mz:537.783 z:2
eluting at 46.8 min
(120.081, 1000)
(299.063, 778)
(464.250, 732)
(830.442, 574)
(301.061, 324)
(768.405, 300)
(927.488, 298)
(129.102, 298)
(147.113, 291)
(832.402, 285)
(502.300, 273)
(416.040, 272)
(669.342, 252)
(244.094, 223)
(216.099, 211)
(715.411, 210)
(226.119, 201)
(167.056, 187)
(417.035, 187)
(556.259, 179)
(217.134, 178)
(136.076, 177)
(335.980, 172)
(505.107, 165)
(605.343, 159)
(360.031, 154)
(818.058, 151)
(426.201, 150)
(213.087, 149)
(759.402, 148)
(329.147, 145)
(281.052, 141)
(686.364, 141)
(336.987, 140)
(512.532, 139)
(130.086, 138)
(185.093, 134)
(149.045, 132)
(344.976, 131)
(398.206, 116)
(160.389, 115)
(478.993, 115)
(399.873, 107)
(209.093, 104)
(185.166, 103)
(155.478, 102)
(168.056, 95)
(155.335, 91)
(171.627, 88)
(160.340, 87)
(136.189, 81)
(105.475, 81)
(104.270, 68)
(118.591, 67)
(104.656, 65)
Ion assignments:
  147.113 y1
  502.300 y4
  715.411 y6
  830.442 y7
  927.488 y8
  464.250 y8++
  129.102 y1-H2O
  130.086 y1-NH3
  217.134 a2
  329.147 int. DNV
  426.201 int. PDNV
  120.081 imm(F)
Best match: FPDNVLQNK
Chance of being right: 99%
Chemical formula: C48H75N13O15 | Explained intensity: 38% | Backbone bonds with an ion: 5 of 8 | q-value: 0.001 | Protein: HTH OST-type domain-containing protein (PBANKA_1115200, A0A509AM20) | Neutral mass: 1073.551 Da | Residues the ladder does not order: N4-V5, L6-N8

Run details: Taxonomy: Plasmodium berghei ANKA. Experimental condition: strain: ANKA. Proteins were subjected to digestion with trypsin. Run on Orbitrap Fusion Lumos.